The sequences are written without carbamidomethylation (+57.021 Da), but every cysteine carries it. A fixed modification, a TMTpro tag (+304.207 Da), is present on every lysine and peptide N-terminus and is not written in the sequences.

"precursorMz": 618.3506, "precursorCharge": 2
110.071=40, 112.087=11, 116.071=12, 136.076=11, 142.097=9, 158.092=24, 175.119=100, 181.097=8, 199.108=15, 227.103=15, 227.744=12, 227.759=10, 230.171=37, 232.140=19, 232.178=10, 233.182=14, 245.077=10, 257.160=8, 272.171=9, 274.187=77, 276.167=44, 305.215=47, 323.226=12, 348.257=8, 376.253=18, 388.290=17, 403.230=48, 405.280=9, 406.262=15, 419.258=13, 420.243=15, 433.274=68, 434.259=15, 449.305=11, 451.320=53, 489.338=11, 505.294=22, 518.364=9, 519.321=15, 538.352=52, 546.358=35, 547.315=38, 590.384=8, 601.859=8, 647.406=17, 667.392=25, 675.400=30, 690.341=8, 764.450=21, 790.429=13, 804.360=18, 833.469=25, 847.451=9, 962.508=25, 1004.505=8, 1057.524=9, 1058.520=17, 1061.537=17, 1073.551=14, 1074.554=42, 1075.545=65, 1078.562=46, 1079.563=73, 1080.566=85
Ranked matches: {"QLTADEVR": "secure, 99%"}
Formula: C46[13C]7H91N13[15N]2O18
Calculated mass: 1234.6842 Da
Precursor error: +2.0 ppm
Matched intensity: 32%
Protein match: Ubiquitin thioesterase ZRANB1 (ZRANB1, Q9UGI0)
Location: 294-301
Protein's organism: Homo sapiens
Residues the ladder does not order: A4-D5
Peak identities:
112.087,imm(R-NH3)
158.092,y1-NH3
175.119,y1
257.160,y2-NH3
274.187,y2
305.215,cleaved tag
403.230,y3
405.280,a1
433.274,b1
518.364,a2
546.358,b2
647.406,b3
690.341,y6
833.469,b5
962.508,b6

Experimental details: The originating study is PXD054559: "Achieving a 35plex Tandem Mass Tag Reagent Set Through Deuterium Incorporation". Material from Homo sapiens was analysed. Sample details: material: cells. Proteolysis was carried out with trypsin. Method used for fragmentation: HCD.